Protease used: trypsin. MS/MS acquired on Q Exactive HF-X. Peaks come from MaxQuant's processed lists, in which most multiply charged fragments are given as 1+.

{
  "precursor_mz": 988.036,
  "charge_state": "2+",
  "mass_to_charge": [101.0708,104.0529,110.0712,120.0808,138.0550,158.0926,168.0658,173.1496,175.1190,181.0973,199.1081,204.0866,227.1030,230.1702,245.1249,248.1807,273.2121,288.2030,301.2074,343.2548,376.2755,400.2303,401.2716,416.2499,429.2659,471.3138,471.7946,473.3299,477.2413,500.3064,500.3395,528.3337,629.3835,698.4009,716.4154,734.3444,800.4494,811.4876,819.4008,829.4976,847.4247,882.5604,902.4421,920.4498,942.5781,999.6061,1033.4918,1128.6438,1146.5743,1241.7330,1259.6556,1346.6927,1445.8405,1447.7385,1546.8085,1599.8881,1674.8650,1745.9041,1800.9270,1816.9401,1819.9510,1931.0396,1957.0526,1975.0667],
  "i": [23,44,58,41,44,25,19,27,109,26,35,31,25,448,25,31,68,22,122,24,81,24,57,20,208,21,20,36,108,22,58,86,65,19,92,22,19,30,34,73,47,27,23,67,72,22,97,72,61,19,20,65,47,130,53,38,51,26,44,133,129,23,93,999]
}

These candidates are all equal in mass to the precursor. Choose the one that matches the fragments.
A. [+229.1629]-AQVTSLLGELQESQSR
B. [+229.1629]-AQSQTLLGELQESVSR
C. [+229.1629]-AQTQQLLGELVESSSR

Candidate A. Matches among the b and y ions: 21 for A, 6 for B and 6 for C.

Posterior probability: 99%
Labelled peaks: 1975.0667 = precursor | 230.1702 = intact tag | 429.2659 = b2 | 1447.7385 = y13 | 301.2074 = b1 | 175.1190 = y1 | 477.2413 = y4 | 1033.4918 = y9 | 716.4154 = b5 | 528.3337 = b3 | 829.4976 = b6 | 1128.6438 = b9 | 942.5781 = b7 | 273.2121 = a1 | 629.3835 = b4 | 1346.6927 = y12 | 1146.5743 = y10 | 500.3395 = a3 | 401.2716 = a2 | 1546.8085 = y14 | 1674.8650 = y15 | 847.4247 = y7 | 811.4876 = b6-18 | 245.1249 = y2-17 | 158.0926 = y1-17 | 101.0708 = immonium Q | 734.3444 = y6 | 999.6061 = b8 | 1259.6556 = y11 | 1241.7330 = b10 | 698.4009 = b5-18